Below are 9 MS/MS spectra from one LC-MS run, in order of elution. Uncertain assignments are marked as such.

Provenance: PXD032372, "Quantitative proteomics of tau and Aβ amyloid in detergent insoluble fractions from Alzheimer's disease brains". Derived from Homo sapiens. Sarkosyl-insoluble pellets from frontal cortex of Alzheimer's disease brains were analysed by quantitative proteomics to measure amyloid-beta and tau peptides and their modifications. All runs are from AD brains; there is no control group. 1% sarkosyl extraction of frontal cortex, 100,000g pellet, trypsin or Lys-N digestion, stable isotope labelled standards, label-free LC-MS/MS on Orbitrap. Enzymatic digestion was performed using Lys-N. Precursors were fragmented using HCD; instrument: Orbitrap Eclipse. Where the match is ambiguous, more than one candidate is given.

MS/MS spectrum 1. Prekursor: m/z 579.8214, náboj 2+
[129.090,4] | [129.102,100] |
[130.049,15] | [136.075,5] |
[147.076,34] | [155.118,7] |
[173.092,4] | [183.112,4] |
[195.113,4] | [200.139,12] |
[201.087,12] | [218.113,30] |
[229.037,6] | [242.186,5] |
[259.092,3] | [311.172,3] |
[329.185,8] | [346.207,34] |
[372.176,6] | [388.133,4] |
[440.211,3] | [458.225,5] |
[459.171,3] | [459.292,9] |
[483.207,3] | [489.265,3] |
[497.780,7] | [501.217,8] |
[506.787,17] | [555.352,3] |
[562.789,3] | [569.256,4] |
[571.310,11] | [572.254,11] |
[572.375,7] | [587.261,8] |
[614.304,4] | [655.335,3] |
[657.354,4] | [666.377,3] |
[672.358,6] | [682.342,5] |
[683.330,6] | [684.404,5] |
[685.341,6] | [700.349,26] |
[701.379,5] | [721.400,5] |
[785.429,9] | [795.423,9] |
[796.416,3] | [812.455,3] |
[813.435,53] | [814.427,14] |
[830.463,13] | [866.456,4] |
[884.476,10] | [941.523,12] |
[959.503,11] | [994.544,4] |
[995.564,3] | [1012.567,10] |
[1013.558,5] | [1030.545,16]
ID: KAEEELIKAQ
ID confidence: very high
Ion assignments: {"147.08": "y_1", "218.11": "y_2", "346.21": "y_3", "459.29": "y_4", "572.38": "y_5", "830.46": "y_7", "959.50": "y_8", "1030.55": "y_9", "200.14": "b_2", "329.19": "b_3", "458.23": "b_4", "587.26": "b_5", "700.35": "b_6", "813.44": "b_7", "941.52": "b_8", "1012.57": "b_9", "506.79": "b_9++", "130.05": "y_1-NH3", "201.09": "y_2-NH3", "555.35": "y_5-NH3", "812.46": "y_7-H2O", "183.11": "b_2-NH3", "311.17": "b_3-H2O", "440.21": "b_4-H2O", "569.26": "b_5-H2O", "682.34": "b_6-H2O", "683.33": "b_6-NH3", "795.42": "b_7-H2O", "796.42": "b_7-NH3", "497.78": "b_9-H2O++", "672.36": "a_6", "571.31": "precursor-NH3++", "242.19": "IK internal", "259.09": "EE internal", "372.18": "EEL internal", "388.13": "EEE internal", "459.17": "AEEE internal", "501.22": "EEEL internal"}

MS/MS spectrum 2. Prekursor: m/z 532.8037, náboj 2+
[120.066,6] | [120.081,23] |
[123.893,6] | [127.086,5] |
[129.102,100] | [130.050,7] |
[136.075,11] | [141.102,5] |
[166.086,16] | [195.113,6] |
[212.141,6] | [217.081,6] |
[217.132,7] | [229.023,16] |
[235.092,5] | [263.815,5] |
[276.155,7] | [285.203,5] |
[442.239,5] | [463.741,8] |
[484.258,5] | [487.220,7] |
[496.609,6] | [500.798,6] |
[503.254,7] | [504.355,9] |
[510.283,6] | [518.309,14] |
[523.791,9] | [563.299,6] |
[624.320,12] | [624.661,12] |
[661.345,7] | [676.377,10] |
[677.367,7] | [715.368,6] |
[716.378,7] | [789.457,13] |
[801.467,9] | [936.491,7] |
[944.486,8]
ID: KM[Oxidation]LISSIKE
ID confidence: high
Ion assignments: {"276.16": "y_2", "563.30": "y_5", "936.49": "y_8", "676.38": "b_6", "789.46": "b_7", "130.05": "y_1-H2O", "212.14": "b_2-CH4SO", "523.79": "precursor-H2O++"}

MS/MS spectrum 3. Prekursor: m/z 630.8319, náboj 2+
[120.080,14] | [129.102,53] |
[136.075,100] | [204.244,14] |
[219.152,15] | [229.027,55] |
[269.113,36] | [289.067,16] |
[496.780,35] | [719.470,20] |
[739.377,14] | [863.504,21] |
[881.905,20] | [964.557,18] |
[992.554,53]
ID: KLGHGLLSGEYS
ID confidence: high
Ion assignments: {"269.11": "y_2", "863.50": "b_9", "992.55": "b_10", "496.78": "b_10++", "964.56": "a_10", "136.08": "immonium Y"}

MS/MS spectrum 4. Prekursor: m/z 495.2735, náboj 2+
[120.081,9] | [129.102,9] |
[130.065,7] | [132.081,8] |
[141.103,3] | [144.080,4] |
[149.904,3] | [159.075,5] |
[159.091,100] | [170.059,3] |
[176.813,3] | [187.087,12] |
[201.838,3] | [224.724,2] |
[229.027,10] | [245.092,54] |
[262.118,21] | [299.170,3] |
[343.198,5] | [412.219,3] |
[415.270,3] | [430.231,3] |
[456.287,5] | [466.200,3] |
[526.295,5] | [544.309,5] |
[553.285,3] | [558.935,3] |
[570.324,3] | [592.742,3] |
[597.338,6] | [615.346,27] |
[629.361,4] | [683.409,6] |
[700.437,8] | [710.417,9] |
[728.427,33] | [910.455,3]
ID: KNSITLAWG
ID confidence: moderate
Alternative assignments: KNSITALWG, very low
The peaks leave doubt about the order of one residue pair.
Ion assignments for the first candidate: {"262.12": "y_2", "544.31": "b_5", "728.43": "b_7", "526.30": "b_5-H2O", "710.42": "b_7-H2O", "700.44": "a_7", "159.09": "immonium W"}

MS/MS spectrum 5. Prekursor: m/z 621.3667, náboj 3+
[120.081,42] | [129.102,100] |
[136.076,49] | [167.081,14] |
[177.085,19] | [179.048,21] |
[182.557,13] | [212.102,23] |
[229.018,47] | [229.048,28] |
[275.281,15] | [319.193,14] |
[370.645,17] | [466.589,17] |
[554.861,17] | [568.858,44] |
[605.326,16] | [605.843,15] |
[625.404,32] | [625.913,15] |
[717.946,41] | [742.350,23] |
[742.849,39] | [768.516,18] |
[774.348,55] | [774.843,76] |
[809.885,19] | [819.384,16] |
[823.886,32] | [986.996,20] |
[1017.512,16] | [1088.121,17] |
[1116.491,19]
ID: KTVLQRPLSLIQGPPGTG
ID confidence: low
Ion assignments: {"177.09": "y_2", "568.86": "b_10++", "625.40": "b_11++", "717.95": "b_13++"}

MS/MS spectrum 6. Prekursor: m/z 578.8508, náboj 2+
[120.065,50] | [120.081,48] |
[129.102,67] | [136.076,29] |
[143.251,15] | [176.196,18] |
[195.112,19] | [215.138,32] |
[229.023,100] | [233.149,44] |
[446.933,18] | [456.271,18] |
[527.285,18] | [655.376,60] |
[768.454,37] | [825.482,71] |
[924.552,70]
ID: KEAINVIGVTL
ID confidence: high
Ion assignments: {"233.15": "y_2", "655.38": "b_6", "768.45": "b_7", "825.48": "b_8", "924.55": "b_9", "215.14": "y_2-H2O"}

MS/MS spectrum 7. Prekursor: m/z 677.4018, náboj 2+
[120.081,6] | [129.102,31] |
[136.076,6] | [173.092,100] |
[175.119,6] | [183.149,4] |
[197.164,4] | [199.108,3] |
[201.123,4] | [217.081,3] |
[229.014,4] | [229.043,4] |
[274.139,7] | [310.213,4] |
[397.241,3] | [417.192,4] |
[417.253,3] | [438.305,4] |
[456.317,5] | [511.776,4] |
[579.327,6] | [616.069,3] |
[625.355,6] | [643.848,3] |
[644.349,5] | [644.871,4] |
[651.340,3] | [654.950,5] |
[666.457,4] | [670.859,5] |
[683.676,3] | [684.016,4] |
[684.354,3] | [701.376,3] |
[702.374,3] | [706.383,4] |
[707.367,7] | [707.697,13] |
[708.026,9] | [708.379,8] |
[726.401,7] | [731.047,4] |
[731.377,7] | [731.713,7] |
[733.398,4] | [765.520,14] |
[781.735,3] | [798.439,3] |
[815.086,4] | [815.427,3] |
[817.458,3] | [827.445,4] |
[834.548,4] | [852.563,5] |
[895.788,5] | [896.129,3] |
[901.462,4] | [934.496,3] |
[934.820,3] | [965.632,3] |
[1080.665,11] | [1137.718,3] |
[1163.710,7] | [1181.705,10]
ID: KILTPLVSLDTPG
ID confidence: very high
Ion assignments: {"173.09": "y_2", "274.14": "y_3", "456.32": "b_4", "666.46": "b_6", "765.52": "b_7", "852.56": "b_8", "965.63": "b_9", "1080.67": "b_10", "1181.71": "b_11", "438.31": "b_4-H2O", "834.55": "b_8-H2O", "1163.71": "b_11-H2O", "199.11": "TP internal", "201.12": "SL internal", "217.08": "DT internal", "310.21": "PLV internal", "397.24": "PLVS internal", "625.36": "PLVSLD internal"}

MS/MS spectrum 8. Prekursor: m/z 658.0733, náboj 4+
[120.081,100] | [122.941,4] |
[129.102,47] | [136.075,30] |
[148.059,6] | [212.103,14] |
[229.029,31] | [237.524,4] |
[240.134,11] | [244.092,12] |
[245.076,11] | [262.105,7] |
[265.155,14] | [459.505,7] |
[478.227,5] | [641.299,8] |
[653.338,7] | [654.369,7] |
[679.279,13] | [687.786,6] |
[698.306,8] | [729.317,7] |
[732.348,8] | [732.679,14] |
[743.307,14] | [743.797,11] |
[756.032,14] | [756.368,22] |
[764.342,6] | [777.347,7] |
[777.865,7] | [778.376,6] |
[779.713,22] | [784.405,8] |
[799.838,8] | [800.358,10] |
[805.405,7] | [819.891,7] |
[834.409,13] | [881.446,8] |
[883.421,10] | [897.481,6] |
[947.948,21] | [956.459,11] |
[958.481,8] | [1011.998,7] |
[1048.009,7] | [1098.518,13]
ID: KEGYYGYTGAFRC[Carbamidomethyl]LVEKGDVAFV
ID confidence: high
Ion assignments: {"265.16": "y_2", "834.41": "y_22+++", "478.23": "b_4", "641.30": "b_5", "698.31": "b_6", "777.35": "b_13++", "883.42": "b_15++", "947.95": "b_16++", "1012.00": "b_17++", "732.35": "b_19+++", "240.13": "b_2-H2O", "120.08": "immonium F", "136.08": "immonium Y", "732.68": "b_19+++ isotope"}

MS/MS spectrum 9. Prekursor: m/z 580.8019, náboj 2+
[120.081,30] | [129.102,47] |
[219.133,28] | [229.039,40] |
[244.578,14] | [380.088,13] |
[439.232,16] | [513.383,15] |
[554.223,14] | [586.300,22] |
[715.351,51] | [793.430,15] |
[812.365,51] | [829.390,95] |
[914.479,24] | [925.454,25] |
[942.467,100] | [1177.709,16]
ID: KFYFENLLS
ID confidence: very high
Ion assignments: {"219.13": "y_2", "439.23": "b_3", "586.30": "b_4", "829.39": "b_6", "942.47": "b_7", "812.37": "b_6-NH3", "914.48": "a_7", "554.22": "YFEN internal", "120.08": "immonium F"}